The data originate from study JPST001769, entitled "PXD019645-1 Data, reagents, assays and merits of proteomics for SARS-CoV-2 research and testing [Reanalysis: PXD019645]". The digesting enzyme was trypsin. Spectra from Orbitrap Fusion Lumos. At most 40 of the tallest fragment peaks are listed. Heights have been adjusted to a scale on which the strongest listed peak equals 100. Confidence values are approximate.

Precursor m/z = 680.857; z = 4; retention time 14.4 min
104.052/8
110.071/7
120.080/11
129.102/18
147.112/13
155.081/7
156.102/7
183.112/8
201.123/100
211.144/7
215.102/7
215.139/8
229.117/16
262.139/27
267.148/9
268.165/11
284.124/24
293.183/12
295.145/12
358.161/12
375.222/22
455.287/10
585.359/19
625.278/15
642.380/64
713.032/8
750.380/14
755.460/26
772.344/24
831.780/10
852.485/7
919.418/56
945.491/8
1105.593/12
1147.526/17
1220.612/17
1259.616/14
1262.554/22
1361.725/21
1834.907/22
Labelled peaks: 104.052 is Imm-M, 110.071 is Imm-H, 129.102 is y1-H2O, 147.112 is y1, 155.081 is internal-GP, 201.123 is a2, 211.144 is internal-PI, 229.117 is b2, 262.139 is y2, 268.165 is internal-IGP, 293.183 is y5++, 358.161 is b3, 375.222 is y3, 585.359 is y5, 642.380 is y6, 713.032 is y18+++, 755.460 is y7, 1220.612 is b10, 1259.616 is y11, 1834.907 is b15
Proposed sequence: DIEIIHEELQLKDEEMIGPIIDK (0.99)
PTMs: none | Elemental formula: C120H198N28O41S | Calculated mass: 2719.3990 Da | Backbone bonds with an ion: 12 of 22 | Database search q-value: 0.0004 | Measured neutral mass: 2719.399 Da